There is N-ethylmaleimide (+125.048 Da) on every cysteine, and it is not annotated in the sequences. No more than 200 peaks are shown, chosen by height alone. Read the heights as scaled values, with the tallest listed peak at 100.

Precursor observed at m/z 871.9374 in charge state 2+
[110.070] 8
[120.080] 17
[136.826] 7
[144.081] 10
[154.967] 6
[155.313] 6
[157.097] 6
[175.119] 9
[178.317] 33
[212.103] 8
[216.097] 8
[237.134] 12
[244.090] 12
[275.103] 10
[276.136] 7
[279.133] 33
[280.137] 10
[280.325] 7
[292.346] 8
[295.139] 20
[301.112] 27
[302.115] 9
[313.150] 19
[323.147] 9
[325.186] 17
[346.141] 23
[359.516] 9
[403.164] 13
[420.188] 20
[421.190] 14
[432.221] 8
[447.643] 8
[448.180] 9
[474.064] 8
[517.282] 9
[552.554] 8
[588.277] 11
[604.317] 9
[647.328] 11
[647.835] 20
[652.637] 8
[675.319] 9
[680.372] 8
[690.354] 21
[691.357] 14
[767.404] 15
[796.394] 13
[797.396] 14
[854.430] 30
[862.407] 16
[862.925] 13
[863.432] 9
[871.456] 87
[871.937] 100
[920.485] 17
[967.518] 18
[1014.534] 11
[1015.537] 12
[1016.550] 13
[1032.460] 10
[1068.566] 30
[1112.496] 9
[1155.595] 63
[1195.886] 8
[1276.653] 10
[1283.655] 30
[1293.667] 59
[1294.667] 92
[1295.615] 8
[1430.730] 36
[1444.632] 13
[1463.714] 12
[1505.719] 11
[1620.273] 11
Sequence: PSQFQSTLSSAFSSLR (almost certain)
Chemical formula: C76H119N21O26
Precursor error: -1.9 ppm
Share of listed intensity explained: 33%
Observed mass: 1741.860 Da
Order not shown by the fragments: P1-Q3, A11-L15
Ion assignments: {"175.119": "y1", "680.372": "y6", "767.404": "y7", "854.430": "y8", "967.518": "y9", "1068.566": "y10", "1155.595": "y11", "1283.655": "y12", "1430.730": "y13", "313.150": "b3", "588.277": "b5", "295.139": "b3-H2O", "157.097": "a2", "862.925": "p-H2O²⁺", "871.937": "p²⁺", "120.080": "F immonium", "863.432": "p-H2O²⁺ iso1"}

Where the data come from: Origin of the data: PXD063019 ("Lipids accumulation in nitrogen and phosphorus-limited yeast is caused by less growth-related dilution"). The study's record names Yarrowia lipolytica and Rhodotorula toruloides. Experimental condition: strain: IFO0880; material: cells; method: label-free data-dependent acquisition, Orbitrap Fusion Lumos. Digestion was done with trypsin. Which fragmentation method? HCD.